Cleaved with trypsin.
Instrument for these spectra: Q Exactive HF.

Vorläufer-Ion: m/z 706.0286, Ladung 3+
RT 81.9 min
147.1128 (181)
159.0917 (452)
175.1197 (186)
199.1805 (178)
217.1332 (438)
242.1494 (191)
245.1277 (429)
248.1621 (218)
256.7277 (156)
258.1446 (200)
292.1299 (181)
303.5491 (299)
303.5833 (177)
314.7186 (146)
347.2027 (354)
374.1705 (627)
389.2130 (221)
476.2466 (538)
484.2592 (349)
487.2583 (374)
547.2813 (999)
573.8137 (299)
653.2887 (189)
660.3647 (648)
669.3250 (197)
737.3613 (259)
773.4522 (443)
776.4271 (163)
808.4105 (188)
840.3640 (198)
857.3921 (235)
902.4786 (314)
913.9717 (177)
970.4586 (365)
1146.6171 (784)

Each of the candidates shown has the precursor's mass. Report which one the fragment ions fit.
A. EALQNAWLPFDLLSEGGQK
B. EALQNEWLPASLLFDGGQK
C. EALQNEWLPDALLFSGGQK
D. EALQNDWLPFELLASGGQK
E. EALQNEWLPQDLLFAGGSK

EALQNDWLPFELLASGGQK, labeled D. Counting the matched b and y ions gives 3 for A, 2 for B, 3 for C, 11 for D and 1 for E.

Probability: 99%
Annotation: 147.1128: y1, 389.2130: y4, 476.2466: y5, 547.2813: y6, 660.3647: y7, 773.4522: y8, 902.4786: y9, 1146.6171: y11, 573.8137: y11 2+, 857.3921: b7, 970.4586: b8, 258.1446: y2-NH3, 653.2887: b6-H2O, 840.3640: b7-NH3, 217.1332: int PF-CO, 242.1494: int LQ, 245.1277: int PF, 374.1705: int PFE, 487.2583: int LPFE, 159.0917: Imm-W